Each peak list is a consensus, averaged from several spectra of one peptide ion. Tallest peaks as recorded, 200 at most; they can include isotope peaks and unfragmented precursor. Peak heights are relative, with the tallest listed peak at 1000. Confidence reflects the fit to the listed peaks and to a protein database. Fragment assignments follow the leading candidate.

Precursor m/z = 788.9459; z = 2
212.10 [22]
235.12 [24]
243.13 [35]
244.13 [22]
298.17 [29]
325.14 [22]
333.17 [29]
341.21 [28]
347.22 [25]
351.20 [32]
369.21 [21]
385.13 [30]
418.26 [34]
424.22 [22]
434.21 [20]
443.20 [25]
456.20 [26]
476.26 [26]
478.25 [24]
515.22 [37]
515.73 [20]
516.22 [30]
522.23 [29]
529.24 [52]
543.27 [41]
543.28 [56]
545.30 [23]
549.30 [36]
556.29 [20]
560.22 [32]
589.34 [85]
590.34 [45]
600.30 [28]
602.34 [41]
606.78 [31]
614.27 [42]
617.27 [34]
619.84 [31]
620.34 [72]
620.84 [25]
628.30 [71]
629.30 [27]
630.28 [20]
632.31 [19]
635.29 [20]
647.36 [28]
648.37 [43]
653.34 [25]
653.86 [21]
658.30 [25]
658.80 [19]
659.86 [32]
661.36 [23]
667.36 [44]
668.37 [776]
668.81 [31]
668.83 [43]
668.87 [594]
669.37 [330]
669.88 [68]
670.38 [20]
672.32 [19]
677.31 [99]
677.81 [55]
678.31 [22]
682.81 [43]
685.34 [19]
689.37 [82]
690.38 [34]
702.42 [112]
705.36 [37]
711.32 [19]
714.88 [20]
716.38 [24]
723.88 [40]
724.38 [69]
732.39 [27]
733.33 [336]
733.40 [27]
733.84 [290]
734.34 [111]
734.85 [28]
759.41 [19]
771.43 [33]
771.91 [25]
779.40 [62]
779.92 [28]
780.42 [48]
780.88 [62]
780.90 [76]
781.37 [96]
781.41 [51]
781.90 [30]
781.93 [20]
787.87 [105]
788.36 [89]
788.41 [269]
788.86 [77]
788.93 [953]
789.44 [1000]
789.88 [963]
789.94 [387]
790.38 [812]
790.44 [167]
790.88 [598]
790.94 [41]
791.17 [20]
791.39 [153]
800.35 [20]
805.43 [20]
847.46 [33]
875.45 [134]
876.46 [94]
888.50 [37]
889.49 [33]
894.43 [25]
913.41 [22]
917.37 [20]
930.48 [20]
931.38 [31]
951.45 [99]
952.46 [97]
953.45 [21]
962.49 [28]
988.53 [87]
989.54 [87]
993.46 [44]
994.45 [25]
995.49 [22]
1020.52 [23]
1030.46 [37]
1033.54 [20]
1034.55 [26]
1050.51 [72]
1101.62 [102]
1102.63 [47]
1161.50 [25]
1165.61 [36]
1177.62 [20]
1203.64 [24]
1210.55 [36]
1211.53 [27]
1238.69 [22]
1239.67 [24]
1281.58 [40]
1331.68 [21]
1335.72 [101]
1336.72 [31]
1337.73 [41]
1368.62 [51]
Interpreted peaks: precursor 2+ isotope (789.44), precursor 2+ (788.93), y11 2+ (668.37), y11 2+ isotope (668.87), precursor 2+ 2nd isotope (789.94), y11 2+ 2nd isotope (669.37), precursor 2+ 3rd isotope (790.44), y7 (875.45), b6 (702.42), y9 (1101.62), y11 (1335.72), y7 isotope (876.46), y8 (988.53), y8 isotope (989.54), b5 (589.34), y6 (689.37), y12-NH3 2+ isotope (724.38), y11 2+ 3rd isotope (669.88), precursor-NH3 2+ (780.42), y9 isotope (1102.63), b5 isotope (590.34), y5 (602.34), y11 2nd isotope (1337.73), y12-NH3 2+ (723.88), b7 (888.50), y6 isotope (690.38), b7 isotope (889.49), y11 isotope (1336.72), y10 2+ (619.84), PHLLW internal (647.36), precursor-H2O 2+ (779.92), y12 2+ (732.39), b4 (476.26), y10 isotope (1239.67), b10 (1203.64), y10 (1238.69), b11 (1331.68)
Likeliest peptide: LQPHLLWSLDQVK - 99%
Theoretical neutral mass: 1575.8773 Da
Intensity explained: 45%

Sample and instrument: The specimen is from Zea mays. Precursors were fragmented using CID.